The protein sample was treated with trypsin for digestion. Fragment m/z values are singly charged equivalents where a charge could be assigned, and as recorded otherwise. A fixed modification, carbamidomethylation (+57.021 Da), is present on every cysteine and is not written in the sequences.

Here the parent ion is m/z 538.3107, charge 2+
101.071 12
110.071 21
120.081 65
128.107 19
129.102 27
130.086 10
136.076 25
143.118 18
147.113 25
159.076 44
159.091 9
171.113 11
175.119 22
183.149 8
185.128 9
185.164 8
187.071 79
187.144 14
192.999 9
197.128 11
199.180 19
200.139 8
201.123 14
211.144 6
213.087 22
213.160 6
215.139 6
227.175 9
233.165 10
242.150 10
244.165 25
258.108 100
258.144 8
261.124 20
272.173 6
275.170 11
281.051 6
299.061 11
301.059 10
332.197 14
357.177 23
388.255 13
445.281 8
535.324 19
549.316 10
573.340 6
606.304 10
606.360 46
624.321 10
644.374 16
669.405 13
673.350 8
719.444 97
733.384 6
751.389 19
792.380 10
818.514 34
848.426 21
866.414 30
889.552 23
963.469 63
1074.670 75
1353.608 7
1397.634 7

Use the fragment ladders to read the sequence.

The precursor, m/z 538.3107 with charge state 2+, has neutral mass 1074.607 Da.

y ions: C-terminus first, starting mass water plus a proton (19.018):
y1 147.113: +128.095 = K
y2 275.170: +128.057 = Q
y3 388.255: +113.085 = L/I
y4 535.324: +147.069 = F
y5 606.360: +71.036 = A
y6 719.444: +113.084 = L/I
y7 818.514: +99.070 = V
y8 889.552: +71.038 = A
From the final y ion to the whole peptide (MH+): 186.06 = a gap that may be W, or A + D, or E + G (this step gives no order)

Beginning at a proton (1.007), read the b ions from the N-terminus:
b 187.071: +186.064 = a gap that may be W, or A + D, or E + G (this step gives no order)
b 258.108: +71.037 = A
b 357.177: +99.069 = V

Result: (186.064 Da)AVLAFLQK, incomplete where a mass is shown. Mass does not tell L from I, so L stands for either.

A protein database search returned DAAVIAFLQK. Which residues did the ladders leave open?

The gap of 186.064 is DA, calculated 186.064.
The whole peptide comes to 1074.607 Da, against 1074.607 measured.

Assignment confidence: very strong, 99%
Fragment matches: 258.108 [b3]; 719.444 [y6]; 187.071 [b2]; 120.081 [immonium F]; 606.360 [y5]; 159.076 [a2]; 818.514 [y7]; 129.102 [y1-H2O]; 147.113 [y1]; 889.552 [y8]; 357.177 [b4]; 535.324 [y4]; 143.118 [internal AV-CO]; 332.197 [internal IAF]; 388.255 [y3]; 101.071 [immonium Q]; 275.170 [y2]; 171.113 [internal AV]; 242.150 [internal LQ]; 130.086 [y1-NH3]; 185.128 [internal IA]; 258.144 [y2-NH3]; 445.281 [y8^2+]; 185.164 [internal VI-CO]; 213.160 [internal VI]